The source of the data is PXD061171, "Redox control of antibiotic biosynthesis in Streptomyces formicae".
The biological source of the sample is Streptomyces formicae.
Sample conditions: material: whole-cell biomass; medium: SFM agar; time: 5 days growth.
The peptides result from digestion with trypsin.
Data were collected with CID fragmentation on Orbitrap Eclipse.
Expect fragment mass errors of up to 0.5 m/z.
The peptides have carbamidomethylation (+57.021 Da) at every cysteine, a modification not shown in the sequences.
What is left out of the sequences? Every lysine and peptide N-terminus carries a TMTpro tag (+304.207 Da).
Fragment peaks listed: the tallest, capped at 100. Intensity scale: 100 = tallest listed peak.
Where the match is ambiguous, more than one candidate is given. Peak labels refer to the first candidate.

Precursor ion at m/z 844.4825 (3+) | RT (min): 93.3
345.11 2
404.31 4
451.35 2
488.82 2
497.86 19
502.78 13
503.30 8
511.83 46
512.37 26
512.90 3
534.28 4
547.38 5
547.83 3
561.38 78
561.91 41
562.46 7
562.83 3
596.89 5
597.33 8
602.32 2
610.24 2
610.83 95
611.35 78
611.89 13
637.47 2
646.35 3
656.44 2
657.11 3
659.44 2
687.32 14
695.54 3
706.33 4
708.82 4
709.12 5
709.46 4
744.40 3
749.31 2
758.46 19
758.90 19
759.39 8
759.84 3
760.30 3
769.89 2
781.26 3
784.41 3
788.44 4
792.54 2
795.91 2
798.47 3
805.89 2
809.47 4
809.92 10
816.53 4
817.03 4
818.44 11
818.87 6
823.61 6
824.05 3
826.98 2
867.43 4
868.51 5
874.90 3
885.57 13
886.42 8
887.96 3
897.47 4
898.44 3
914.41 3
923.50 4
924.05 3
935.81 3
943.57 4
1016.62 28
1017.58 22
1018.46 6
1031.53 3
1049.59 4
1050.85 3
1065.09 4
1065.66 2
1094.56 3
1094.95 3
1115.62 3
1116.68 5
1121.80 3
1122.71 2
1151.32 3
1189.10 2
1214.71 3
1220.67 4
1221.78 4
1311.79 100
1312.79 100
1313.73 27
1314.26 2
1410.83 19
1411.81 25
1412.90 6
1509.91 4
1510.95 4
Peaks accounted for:
| m/z | ion |
|---|---|
| 706.33 | y6 |
| 1016.62 | y10 |
| 1115.62 | y11 +V |
| 1214.71 | y12 +V |
| 1311.79 | y13 +P |
| 656.44 | y13++ |
| 1410.83 | y14 +V |
| 1509.91 | y15 +V |
| 824.05 | y16++ +H |
| 404.31 | b1 +V |
| 687.32 | b4 +GPE |
| 784.41 | b5 +P |
| 885.57 | b6 +T |
| 511.83 | b7++ +H |
| 1121.80 | b8 +V |
| 561.38 | b8++ |
| 1220.67 | b9 +V |
| 610.83 | b9++ |
| 758.90 | b12++ +PVV |
| 502.78 | b7-H2O++ |
| 886.42 | b6 M+1 |
| 1017.58 | y10 M+1 |
| 1122.71 | b8 M+1 |
| 1312.79 | y13 M+1 |
| 1510.95 | y15 M+1 |
Candidate: VGPEPTHVVPVVPAAAVFDLGR
P(correct): 0.99
Modifications: only the fixed ones | Elemental formula: C111[13C]7H188N28[15N]2O31 | Theoretical neutral mass: 2530.4232 Da | Precursor mass error: +1.0 ppm | Backbone bonds with an ion: 11 of 21 | Protein match: Putative hydrolase (KY5_3400, A0A291QA30) | Protein positions: 100-121 | Protein's organism: Streptomyces formicae | Precursor neutral mass: 2530.426 Da | Order taken from the database: G2-E4, P13-A16, V17-R22